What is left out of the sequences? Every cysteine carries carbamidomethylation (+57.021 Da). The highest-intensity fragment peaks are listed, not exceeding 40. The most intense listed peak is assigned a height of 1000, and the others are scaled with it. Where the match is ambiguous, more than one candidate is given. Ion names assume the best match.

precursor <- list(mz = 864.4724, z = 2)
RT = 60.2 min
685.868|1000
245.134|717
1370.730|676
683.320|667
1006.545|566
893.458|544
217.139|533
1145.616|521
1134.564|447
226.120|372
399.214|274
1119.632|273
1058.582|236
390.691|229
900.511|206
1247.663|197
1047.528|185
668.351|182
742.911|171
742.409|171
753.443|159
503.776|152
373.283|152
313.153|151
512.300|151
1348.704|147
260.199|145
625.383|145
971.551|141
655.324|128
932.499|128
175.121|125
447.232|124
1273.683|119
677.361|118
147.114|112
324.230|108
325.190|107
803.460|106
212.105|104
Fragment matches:
175.121 → y1
217.139 → a2
226.120 → internal-PQ
245.134 → b2
313.153 → internal-PQS
324.230 → internal-LLP
399.214 → y3
512.300 → y4
625.383 → y5
677.361 → y12-NH3(2+)
685.868 → y12(2+)
742.409 → y13(2+)
742.911 → y13(2+) 13C
753.443 → y6
900.511 → y7
971.551 → y8
1058.582 → y9
1145.616 → y10
1273.683 → y11
1370.730 → y12
Sequence: MLLPQSSAFQLLSHR
Assignment confidence: confident
Formula: C77H126N22O21S; Monoisotopic mass: 1726.9189 Da; Explained intensity: 56%; Cleavages seen: 12 of 14; Protein: Protein VAC14 homolog (VAC14, Q08AM6); Taxon: Homo sapiens

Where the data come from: Species sampled: Homo sapiens. Fragmentation technique: HCD.